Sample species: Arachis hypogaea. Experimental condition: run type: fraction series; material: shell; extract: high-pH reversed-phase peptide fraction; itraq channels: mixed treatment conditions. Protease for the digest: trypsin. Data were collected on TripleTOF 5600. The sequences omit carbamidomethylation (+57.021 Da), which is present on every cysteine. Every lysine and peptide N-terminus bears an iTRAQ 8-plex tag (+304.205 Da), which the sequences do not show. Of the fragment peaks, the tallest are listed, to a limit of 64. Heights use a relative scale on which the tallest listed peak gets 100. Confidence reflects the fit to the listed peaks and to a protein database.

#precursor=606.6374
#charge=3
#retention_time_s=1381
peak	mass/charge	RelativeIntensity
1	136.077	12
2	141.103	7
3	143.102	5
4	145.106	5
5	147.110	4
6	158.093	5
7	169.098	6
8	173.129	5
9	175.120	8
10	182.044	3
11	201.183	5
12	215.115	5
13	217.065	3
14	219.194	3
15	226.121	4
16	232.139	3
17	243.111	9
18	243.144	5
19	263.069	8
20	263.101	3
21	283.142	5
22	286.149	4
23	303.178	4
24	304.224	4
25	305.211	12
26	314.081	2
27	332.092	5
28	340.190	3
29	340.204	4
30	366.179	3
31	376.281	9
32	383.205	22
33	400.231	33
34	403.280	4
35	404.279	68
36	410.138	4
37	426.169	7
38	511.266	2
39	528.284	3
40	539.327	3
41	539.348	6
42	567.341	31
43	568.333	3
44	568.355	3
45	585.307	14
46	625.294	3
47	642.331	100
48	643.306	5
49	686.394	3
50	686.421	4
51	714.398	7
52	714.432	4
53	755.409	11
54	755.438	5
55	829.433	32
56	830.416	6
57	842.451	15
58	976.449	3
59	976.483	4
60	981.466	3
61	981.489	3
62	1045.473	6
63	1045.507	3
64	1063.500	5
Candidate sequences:
1) VYFDM[Oxidation]SIGGQPAGR - 0.99
Molecular formula: C73[13C]7H124N21[15N]O24S; Calculated mass: 1816.9085 Da; Mass error: -9.9 ppm; Share of listed intensity explained: 75%; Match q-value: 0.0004; Precursor neutral mass: 1816.890 Da
Fragment assignments:
175.120  y1
232.139  y2
303.178  y3
400.231  y4
528.284  y5
585.307  y6
642.331  y7
755.409  y8
842.451  y9
404.279  b1
567.341  b2
714.398  b3
829.433  b4
976.483  b5
1063.500  b6
158.093  y1-NH3
215.115  y2-NH3
286.149  y3-NH3
383.205  y4-NH3
511.266  y5-NH3
625.294  y7-NH3
1045.507  b6-H2O
376.281  a1
539.348  a2
686.421  a3
263.069  DM[Oxidation] internal
263.101  FD internal
410.138  FDM[Oxidation] internal
136.077  immonium Y
305.211  cleaved tag